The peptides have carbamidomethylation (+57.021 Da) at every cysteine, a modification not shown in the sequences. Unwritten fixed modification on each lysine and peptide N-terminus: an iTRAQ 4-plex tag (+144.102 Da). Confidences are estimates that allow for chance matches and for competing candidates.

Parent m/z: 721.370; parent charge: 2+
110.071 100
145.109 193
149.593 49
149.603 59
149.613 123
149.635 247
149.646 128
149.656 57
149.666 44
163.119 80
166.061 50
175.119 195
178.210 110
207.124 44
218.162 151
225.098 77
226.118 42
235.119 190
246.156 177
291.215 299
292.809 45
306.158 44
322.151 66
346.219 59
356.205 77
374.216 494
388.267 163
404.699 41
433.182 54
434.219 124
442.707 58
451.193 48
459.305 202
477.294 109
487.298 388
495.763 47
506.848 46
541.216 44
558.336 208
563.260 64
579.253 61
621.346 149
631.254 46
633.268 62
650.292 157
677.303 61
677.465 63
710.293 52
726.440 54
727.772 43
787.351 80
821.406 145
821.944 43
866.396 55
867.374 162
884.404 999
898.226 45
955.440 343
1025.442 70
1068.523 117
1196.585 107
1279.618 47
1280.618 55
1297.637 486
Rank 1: TQLAPHSEQMR 99%
Chemical formula: C57[13C]3H100N19[15N]O19S
Explained intensity: 63%
Cleavages seen: 10 of 10
Taxon: Mus musculus
Identified fragments: {"110.071": "immonium H", "145.109": "tag ion", "175.119": "y1", "207.124": "internal-PH-CO", "218.162": "a1", "225.098": "internal-HS", "235.119": "internal-PH", "246.156": "b1", "306.158": "y2", "322.151": "internal-PHS", "346.219": "a2", "356.205": "b2-H2O", "374.216": "b2", "434.219": "y3", "442.707": "y7++", "451.193": "internal-PHSE", "459.305": "a3", "487.298": "b3", "495.763": "b8-H2O++", "558.336": "b4", "563.260": "y4", "579.253": "internal-PHSEQ", "633.268": "y5-NH3", "650.292": "y5", "710.293": "internal-PHSEQM", "787.351": "y6", "866.396": "y7-H2O", "867.374": "y7-NH3", "884.404": "y7", "955.440": "y8", "1068.523": "y9", "1196.585": "y10"}

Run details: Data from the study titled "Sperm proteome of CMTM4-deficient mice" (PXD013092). The sample was taken from Mus musculus. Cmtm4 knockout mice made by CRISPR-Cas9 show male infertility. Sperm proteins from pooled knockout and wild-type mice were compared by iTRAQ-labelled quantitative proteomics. Experimental condition: material: sperm; itraq mix: Cmtm4 knockout and wild type. For digestion, trypsin was used. Spectra were acquired on Q Exactive.